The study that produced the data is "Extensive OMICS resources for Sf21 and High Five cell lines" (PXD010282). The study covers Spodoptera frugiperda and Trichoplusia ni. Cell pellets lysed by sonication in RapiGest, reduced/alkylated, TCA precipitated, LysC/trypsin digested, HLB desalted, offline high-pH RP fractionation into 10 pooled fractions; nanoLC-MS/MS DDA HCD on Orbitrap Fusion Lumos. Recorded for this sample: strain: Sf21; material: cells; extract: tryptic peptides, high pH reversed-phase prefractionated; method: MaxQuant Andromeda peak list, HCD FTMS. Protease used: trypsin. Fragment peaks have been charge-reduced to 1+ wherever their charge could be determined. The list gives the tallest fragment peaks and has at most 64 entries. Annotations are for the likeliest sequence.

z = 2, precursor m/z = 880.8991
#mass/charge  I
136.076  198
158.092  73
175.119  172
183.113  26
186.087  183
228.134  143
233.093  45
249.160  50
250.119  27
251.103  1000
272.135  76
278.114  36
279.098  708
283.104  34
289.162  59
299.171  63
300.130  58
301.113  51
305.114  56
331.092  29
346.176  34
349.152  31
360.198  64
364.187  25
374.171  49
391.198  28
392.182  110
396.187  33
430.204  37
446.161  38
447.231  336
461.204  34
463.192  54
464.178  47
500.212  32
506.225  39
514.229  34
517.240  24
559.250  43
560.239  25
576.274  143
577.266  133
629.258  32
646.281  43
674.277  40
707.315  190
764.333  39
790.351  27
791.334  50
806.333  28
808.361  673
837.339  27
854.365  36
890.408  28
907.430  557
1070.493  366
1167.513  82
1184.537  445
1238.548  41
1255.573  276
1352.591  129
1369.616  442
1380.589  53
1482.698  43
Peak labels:
m/z 175.119: y1 +R
m/z 289.162: y2 +N
m/z 360.198: y3 +A
m/z 447.231: y4 +S
m/z 576.274: y5 +E
m/z 707.315: y6 +M
m/z 808.361: y7 +T
m/z 907.430: y8 +V
m/z 1070.493: y9 +Y
m/z 1184.537: y10 +N
m/z 1255.573: y11 +A
m/z 1369.616: y12 +N
m/z 1482.698: y13 +I
m/z 279.098: b2 +DY
m/z 392.182: b3 +I
m/z 506.225: b4 +N
m/z 577.266: b5 +A
m/z 854.365: b7 +NY
m/z 158.092: y1-NH3
m/z 272.135: y2-NH3
m/z 430.204: y4-NH3
m/z 790.351: y7-H2O
m/z 791.334: y7-NH3
m/z 890.408: y8-NH3
m/z 1238.548: y11-NH3
m/z 1352.591: y12-NH3
m/z 374.171: b3-H2O
m/z 559.250: b5-H2O
m/z 560.239: b5-NH3
m/z 674.277: b6-NH3
m/z 837.339: b7-NH3
m/z 1167.513: b10-H2O
m/z 251.103: a2
m/z 364.187: a3
m/z 186.087: int(NA)
m/z 228.134: int(IN)
m/z 233.093: int(TM)
m/z 250.119: int(NY-CO)
m/z 278.114: int(NY)
m/z 299.171: int(INA)
m/z 300.130: int(NAN)
m/z 349.152: int(ANY)
m/z 391.198: int(YIN)
m/z 461.204: int(VTME)
m/z 463.192: int(NANY)
m/z 136.076: Y immonium
Best match: DYINANYVTMESANR 99%
Modifications: none | Precursor error: +0.1 ppm | Matched intensity: 92% | Cleavages seen: 13 of 14 | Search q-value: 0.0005 | From protein: protein-tyrosine-phosphatase (LOC118263451, A0A9R0EFY4) | Location: 75-89 | Species: Spodoptera frugiperda | Residues the ladder does not order: D1-Y2